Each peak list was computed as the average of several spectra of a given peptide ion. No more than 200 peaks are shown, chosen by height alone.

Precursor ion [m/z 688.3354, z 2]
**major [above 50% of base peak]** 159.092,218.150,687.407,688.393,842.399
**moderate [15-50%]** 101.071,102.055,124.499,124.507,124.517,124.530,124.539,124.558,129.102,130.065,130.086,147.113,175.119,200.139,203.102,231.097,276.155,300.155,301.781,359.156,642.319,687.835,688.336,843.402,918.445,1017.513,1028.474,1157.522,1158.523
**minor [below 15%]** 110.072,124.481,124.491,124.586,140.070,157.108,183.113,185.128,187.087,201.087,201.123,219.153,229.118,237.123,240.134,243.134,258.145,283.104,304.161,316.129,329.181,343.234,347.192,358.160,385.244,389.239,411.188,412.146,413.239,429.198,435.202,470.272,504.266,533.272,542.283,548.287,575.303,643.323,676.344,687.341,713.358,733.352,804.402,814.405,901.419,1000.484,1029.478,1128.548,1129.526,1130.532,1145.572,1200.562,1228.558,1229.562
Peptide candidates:
1. TEQVNQQLMER	secure
Calculated monoisotopic mass: 1374.6562 Da; Share of listed intensity explained: 18%; Backbone bonds with an ion: 9 of 10; Order not fixed by the main ion series: T1-E2
Marked peaks:
- 918.445: y7
- 1017.513: y8
- 101.071: immonium Q
- 203.102: a2
- 688.336: p 2+
- 359.156: b3
- 231.097: b2
- 102.055: immonium E
- 175.119: y1
- 1145.572: y9
- 804.402: y6
- 676.344: y5
- 548.287: y4
- 435.202: y3
- 1000.484: y8-NH3
- 304.161: y2
- 1128.548: y9-NH3
- 157.108: y1-H2O
- 901.419: y7-NH3

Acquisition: The sample was taken from Escherichia coli. The fragments were produced by HCD.